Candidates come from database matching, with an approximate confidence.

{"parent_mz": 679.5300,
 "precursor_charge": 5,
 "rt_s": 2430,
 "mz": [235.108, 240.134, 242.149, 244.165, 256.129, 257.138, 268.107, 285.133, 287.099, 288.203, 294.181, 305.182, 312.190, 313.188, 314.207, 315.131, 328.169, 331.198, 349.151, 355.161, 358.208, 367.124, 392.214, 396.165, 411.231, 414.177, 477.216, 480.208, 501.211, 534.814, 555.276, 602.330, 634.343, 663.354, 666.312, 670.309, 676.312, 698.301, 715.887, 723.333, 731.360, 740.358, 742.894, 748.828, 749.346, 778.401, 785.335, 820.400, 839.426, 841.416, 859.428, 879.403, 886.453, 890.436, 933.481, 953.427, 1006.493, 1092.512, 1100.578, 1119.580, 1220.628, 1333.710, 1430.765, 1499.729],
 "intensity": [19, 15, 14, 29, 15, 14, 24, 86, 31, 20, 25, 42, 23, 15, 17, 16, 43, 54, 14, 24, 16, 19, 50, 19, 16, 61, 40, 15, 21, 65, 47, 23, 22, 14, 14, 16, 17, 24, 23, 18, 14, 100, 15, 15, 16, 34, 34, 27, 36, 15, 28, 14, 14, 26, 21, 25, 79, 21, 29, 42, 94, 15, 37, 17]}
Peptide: FHEFHSPALEDADFDNKPMVLLVGQYSTGK as its M+1 isotope, high, 85% / FHEFHSPALEDADFDN(+0.98)KPMVLLVGQYSTGK, very low, 5%
Chemical formula: C154H226N38O47S; Calculated mass: 3391.6183 Da; Share of listed intensity explained: 41%; Bond coverage: 11 of 29; Residues the ladder does not order: F1-H2, F4-H5, P7-A8, L9-D13, F14-L22, G24-Q25, T28-K30
Fragment ions, taking the likeliest candidate:
- y7, 740.358
- b2, 285.133
- b3, 414.177
- y4, 392.214
- y5, 555.276
- int. PMV, 328.169
- y3, 305.182
- b8^2, 477.216
- y8, 839.426
- b6, 785.335
- b8, 953.427
- b5, 698.301
- int. EFHS, 501.211
- b3-18, 396.165
- y7-17, 723.333
- a5, 670.309
- int. QYST, 480.208
- b13^2, 748.828
- int. SPA, 256.129
- a2, 257.138
- int. GQY, 349.151
- y6-17, 666.312

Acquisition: The analysed material came from Homo sapiens. Recorded for this sample: material: urinary exosomes. Digestion was done with trypsin. Fragmentation: HCD.